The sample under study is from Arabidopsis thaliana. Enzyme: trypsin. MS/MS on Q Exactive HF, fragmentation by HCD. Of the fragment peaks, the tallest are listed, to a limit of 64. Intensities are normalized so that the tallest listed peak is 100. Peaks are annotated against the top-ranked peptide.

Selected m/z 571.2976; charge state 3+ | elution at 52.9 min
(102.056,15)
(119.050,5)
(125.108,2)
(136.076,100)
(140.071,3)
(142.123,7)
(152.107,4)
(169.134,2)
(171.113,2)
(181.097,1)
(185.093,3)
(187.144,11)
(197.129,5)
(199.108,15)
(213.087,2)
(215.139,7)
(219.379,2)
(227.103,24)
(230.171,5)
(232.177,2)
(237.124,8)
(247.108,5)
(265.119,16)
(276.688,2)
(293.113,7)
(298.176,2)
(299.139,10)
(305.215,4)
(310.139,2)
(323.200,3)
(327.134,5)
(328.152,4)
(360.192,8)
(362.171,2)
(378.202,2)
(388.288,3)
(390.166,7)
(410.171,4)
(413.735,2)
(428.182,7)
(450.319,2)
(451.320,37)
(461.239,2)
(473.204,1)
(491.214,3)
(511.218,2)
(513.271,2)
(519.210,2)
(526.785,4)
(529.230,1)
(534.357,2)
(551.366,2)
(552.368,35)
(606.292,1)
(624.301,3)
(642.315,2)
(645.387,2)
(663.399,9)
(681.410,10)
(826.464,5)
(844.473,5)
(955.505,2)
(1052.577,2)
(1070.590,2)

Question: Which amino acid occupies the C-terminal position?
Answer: Lysine, i.e. K.

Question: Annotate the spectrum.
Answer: {"y1": 451.320, "y2": 552.368, "y2^2": 276.688, "y3": 681.410, "y4": 844.473, "b2": 215.139, "b3": 378.202, "b5": 642.315, "y2-18": 534.357, "y3-18": 663.399, "y4-18": 826.464, "y4-18^2": 413.735, "y5-18": 955.505, "y6-18^2": 526.785, "b2-18": 197.129, "b3-18": 360.192, "b5-18": 624.301, "a2": 187.144, "int(TP-28)": 171.113, "int(TP-18)": 181.097, "int(TP)": 199.108, "int(PE)": 227.103, "int(TY-28)": 237.124, "int(TY-18)": 247.108, "int(TY)": 265.119, "int(EY)": 293.113, "int(YY-28)": 299.139, "int(TPE-18)": 310.139, "int(YY)": 327.134, "int(TPE)": 328.152, "int(YTP)": 362.171, "int(PEY)": 390.166, "int(TYY-18)": 410.171, "int(TYY)": 428.182, "int(YTPE)": 491.214, "int(PEYE)": 519.210, "int(TYYT)": 529.230, "immonium E": 102.056, "immonium Y": 136.076, "whole tag": 305.215}

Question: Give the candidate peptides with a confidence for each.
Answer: LTYYTPEYETK[TMTpro]
How sure: 99%
Alternatives: n/a